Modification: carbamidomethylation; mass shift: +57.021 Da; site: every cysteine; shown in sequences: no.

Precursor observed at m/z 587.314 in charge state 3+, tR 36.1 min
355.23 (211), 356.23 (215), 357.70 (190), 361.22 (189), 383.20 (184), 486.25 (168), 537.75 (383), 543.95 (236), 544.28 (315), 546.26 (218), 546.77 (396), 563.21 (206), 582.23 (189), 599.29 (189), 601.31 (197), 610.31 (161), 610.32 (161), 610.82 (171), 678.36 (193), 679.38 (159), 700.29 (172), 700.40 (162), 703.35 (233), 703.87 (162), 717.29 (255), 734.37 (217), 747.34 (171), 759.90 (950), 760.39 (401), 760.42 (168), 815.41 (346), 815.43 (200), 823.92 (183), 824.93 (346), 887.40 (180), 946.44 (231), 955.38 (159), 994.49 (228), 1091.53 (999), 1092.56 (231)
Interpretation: IQLWKPPYTDENKK
Posterior probability: 0.99
From protein: NEDD8 ultimate buster 1 (NUB1, Q9Y5A7) | Taxon: Homo sapiens | Observed mass: 1758.920 Da | Order not shown by the fragments: P7-Y8, T9-K14
Assignments:
734.37,y6
994.49,y8
1091.53,y9
546.26,y9++
610.32,y10++
703.35,y11++
759.90,y12++
823.92,y13++
355.23,b3
537.75,y9-NH3++
601.31,y10-H2O++
815.43,y13-NH3++
610.82,y10++ isotope

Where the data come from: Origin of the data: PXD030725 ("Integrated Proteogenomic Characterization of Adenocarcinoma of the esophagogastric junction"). This sample is of Homo sapiens origin. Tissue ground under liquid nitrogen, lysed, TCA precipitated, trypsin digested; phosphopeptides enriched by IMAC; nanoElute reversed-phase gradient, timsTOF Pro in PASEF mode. Conditions of this sample: material: esophagogastric junction tissue. The enzyme used for digestion was trypsin.